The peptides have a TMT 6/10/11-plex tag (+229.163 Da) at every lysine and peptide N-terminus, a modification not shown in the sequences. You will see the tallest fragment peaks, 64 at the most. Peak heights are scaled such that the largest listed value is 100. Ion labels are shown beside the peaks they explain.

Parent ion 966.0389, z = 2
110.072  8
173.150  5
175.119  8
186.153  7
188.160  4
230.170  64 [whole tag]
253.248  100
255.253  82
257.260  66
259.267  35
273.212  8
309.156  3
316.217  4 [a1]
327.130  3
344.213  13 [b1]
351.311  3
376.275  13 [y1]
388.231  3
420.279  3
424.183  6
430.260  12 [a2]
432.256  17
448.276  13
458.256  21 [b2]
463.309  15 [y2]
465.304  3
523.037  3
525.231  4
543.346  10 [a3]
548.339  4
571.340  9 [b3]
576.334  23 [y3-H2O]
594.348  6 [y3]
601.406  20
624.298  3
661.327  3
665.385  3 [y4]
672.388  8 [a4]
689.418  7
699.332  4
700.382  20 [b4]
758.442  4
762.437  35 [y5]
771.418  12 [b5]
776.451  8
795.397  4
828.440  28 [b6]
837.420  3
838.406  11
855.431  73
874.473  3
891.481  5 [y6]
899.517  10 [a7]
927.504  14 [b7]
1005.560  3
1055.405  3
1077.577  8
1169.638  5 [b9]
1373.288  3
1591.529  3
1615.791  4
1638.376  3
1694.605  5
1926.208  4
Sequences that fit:
#1 NNLEAGVIEPAMSK [near certain, 99%]
Mass error: +1.7 ppm | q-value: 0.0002 | Taxon: Pisum sativum | Order not shown by the fragments: none
Probable second peptide in the scan: AFQLSVSDPPNDTVGR [z=2] - 175.119 y1, 432.256 y4, 448.276 b2, 661.327 y6, 689.418 b4, 776.451 b5, 855.431 y8, 1077.577 b8

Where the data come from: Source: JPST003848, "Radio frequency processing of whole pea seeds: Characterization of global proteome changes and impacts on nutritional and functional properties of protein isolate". Sample: Lathyrus oleraceus subsp. oleraceus. Experimental condition: material: seed protein isolate. Cleavage enzyme: trypsin. The data come from Q Exactive.